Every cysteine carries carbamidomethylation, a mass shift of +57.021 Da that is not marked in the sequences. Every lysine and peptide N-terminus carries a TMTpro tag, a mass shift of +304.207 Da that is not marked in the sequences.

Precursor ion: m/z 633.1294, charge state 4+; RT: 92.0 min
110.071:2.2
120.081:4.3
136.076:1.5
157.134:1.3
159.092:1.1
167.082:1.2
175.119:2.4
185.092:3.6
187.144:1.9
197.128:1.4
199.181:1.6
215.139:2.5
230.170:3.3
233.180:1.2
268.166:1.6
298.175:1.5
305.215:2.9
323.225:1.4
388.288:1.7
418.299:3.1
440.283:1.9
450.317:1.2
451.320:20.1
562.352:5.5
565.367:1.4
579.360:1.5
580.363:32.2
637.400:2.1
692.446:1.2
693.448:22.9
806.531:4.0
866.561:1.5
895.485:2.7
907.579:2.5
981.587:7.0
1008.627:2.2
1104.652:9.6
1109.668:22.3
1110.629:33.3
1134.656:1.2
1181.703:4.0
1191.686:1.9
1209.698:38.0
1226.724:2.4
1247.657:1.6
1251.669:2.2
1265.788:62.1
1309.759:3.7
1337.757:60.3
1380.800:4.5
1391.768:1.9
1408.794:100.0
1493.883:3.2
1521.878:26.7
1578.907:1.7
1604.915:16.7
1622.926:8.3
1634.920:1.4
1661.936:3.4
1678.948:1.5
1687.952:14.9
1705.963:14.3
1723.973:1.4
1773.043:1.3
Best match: KEDEVQAITTLIEK
Confidence: secure, 99%
Could also be: nothing close
Modified residues: only the fixed ones
Elemental formula: C94[13C]21H196N20[15N]6O35
Monoisotopic mass: 2528.4883 Da
Intensity explained: 71%
Backbone bonds with an ion: 12 of 13
From protein: Coiled-coil domain-containing protein 43 (Ccdc43, Q5BK07)
Residues: 94-107
Species: Rattus norvegicus
Measured neutral mass: 2528.488 Da
Order not shown by the fragments: K1-E2
Assignments:
187.14 int. IT-CO
197.13 int. IT-H2O
215.14 int. IT
305.22 whole tag
451.32 y1
562.35 y2-H2O
580.36 y2
693.45 y3
806.53 y4
866.56 b2
907.58 y5
981.59 b3
1008.63 y6
1110.63 b4
1181.70 a5
1191.69 b5-H2O
1209.70 b5
1309.76 a6
1337.76 b6
1380.80 a7
1391.77 b7-NH3
1408.79 b7
1493.88 a8
1521.88 b8
1604.92 b9-H2O
1622.93 b9
1705.96 b10-H2O
1723.97 b10

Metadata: Material from Rattus norvegicus was analysed. Sample details: material: hippocampus; time: young adult (8 weeks old at start); tmt mix: ethanol gavage and water gavage rats; fraction: 2. Digestion was done with trypsin. Analysis was carried out on Q Exactive HF.